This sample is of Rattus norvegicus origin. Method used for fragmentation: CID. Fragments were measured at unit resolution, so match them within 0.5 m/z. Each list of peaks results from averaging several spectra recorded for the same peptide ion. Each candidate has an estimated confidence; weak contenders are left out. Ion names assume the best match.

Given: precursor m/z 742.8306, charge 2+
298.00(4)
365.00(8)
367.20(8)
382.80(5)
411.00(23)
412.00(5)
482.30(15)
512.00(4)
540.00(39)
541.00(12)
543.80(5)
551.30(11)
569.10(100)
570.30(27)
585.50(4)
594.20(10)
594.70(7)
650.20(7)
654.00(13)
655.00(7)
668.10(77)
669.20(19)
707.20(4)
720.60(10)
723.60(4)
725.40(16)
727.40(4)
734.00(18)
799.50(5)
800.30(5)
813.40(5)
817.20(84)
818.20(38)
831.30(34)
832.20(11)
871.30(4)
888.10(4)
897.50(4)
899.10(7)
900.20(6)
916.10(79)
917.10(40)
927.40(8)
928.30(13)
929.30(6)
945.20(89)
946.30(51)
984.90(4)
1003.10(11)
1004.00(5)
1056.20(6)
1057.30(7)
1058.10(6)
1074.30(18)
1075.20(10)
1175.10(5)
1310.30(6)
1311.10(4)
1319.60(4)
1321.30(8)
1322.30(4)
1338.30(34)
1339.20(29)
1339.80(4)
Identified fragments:
367.20	y3+ +GYK
482.30	y4+ +D
569.10	y5+ +S
668.10	y6+ +V
831.30	y7+ +Y
945.20	y8+ +N
1074.30	y9+ +E
594.20	y10++ +L
298.00	b3+ +Q(-17.03)GE
411.00	b4+ +L
540.00	b5+ +E
654.00	b6+ +N
817.20	b7+ +Y
916.10	b8+ +V
1003.10	b9+ +S
1175.10	b11+ +DG
1338.30	b12+ +Y
650.20	y6-H2O+
928.30	y8-NH3+
1056.20	y9-H2O+
1057.30	y9-NH3+
899.10	b8-NH3+
1321.30	b12-NH3+
512.00	a5+
1310.30	a12+
412.00	b4+ iso1
541.00	b5+ iso1
655.00	b6+ iso1
669.20	y6+ iso1
818.20	b7+ iso1
832.20	y7+ iso1
917.10	b8+ iso1
929.30	y8-NH3+ iso1
946.30	y8+ iso1
1004.00	b9+ iso1
1075.20	y9+ iso1
1322.30	b12-NH3+ iso1
1339.20	b12+ iso1
Proposed peptide: Q(-17.03)GELENYVSDGYK [near certain]
PTMs: cyclisation to pyroglutamate on Q1; Elemental formula: C65H93N15O25; Calculated mass: 1483.6467 Da; Intensity explained: 83%; Bond coverage: 10 of 12; Source protein: BAR/IMD domain-containing adapter protein 2 (Baiap2, Q6GMN2)